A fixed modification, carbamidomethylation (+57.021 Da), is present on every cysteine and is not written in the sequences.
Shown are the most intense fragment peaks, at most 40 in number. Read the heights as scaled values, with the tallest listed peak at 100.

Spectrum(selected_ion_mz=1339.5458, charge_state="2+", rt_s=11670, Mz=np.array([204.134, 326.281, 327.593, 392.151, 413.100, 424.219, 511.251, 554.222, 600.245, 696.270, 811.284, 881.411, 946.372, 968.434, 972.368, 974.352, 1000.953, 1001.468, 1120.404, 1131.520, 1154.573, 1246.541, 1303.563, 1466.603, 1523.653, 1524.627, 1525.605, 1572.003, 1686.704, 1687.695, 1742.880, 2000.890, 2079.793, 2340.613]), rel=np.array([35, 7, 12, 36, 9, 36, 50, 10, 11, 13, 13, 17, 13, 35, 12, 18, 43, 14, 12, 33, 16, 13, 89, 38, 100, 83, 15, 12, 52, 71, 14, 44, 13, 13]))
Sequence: DYTGYNNYYGYGDYSNQQSGYGK picked at isotope +1 (prob. 0.80)
Observed mass: 2677.077 Da (M+1 peak)
Ions assigned:
  204.134 y2
  424.219 y4
  511.251 y5
  696.270 b6-H2O
  811.284 b7-NH3
  881.411 y8
  968.434 y9
  974.352 b8-NH3
  1131.520 y10
  1246.541 y11
  1303.563 y12
  1466.603 y13
  1523.653 y14
  1686.704 y15
  1687.695 y15 iso1

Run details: Sample source (organism): Homo sapiens. Conditions of this sample: material: cell lysate tryptic digest; method: 1D RP UHPLC-MS/MS, 480 min gradient. Tandem mass spectra were obtained by HCD.